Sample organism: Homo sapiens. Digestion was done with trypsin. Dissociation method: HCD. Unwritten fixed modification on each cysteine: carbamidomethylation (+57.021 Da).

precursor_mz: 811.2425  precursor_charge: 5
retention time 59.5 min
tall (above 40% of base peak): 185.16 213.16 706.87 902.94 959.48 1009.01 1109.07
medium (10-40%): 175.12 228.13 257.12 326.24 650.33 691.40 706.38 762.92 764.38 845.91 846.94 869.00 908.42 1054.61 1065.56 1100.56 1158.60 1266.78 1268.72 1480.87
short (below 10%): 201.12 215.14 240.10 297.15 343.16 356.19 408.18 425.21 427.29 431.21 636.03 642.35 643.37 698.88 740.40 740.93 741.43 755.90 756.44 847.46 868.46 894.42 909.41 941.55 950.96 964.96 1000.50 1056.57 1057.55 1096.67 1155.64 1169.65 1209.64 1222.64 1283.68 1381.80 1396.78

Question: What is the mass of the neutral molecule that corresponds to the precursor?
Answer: In daltons, 4051.176, from (m/z − 1.00728) × 5.

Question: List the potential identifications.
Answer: VLITTDLLARGIDVQQVSLVINYDLPTNRENYIHR - almost certain, 99%

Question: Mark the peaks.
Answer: {"175.12": "y1+", "185.16": "a2+", "201.12": "internal-SL", "213.16": "b2+", "215.14": "internal-IT", "228.13": "internal-VQ", "257.12": "internal-QQ", "326.24": "b3+", "343.16": "internal-DVQ", "356.19": "internal-VQQ", "427.29": "b4+", "431.21": "internal-ITTD", "643.37": "b6+", "650.33": "y10++", "691.40": "b13++", "706.87": "y11++", "740.93": "b14++", "756.44": "b7+", "764.38": "y12++", "845.91": "y13++", "869.00": "b16++", "894.42": "y14-NH3++", "902.94": "y14++", "950.96": "y15-NH3++", "959.48": "y15++", "1000.50": "y16-NH3++", "1009.01": "y16++", "1065.56": "y17++", "1096.67": "b10+", "1100.56": "y18-NH3++", "1109.07": "y18++", "1158.60": "y19++", "1222.64": "y20++", "1266.78": "b12+", "1381.80": "b13+", "1480.87": "b14+"}

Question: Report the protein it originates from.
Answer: Eukaryotic initiation factor 4A-I (EIF4A1, P60842), residues 325 to 359; the same sequence is also encoded elsewhere (other genes: 1).

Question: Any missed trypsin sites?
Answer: Missed cleavage count: 2; located after R10 and R29.

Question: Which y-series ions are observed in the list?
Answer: y1, y10, y11, y12, y13, y14, y15, y16, y17, y18, y19 and y20.